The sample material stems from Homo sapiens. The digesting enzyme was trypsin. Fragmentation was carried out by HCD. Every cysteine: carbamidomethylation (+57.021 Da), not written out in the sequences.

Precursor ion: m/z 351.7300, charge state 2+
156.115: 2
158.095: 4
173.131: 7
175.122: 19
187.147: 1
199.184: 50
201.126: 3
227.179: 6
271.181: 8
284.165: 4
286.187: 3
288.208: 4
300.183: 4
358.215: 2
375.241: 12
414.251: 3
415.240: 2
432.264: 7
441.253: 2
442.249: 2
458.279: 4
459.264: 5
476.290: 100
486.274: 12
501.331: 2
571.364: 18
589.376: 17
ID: LLTSLR
Confidence: 65%
Other candidates: LITSIR, probability 30%
Leucine and isoleucine cannot be told apart here.
Peaks accounted for, taking the likeliest candidate: 476.290: y4, 199.184: a2, 175.122: y1, 571.364: y5-H2O, 589.376: y5, 375.241: y3, 271.181: y2-NH3, 173.131: int(SL-CO), 227.179: b2, 459.264: y4-NH3, 158.095: y1-NH3, 288.208: y2, 458.279: y4-H2O, 286.187: y5-H2O 2+, 201.126: int(SL), 358.215: y3-NH3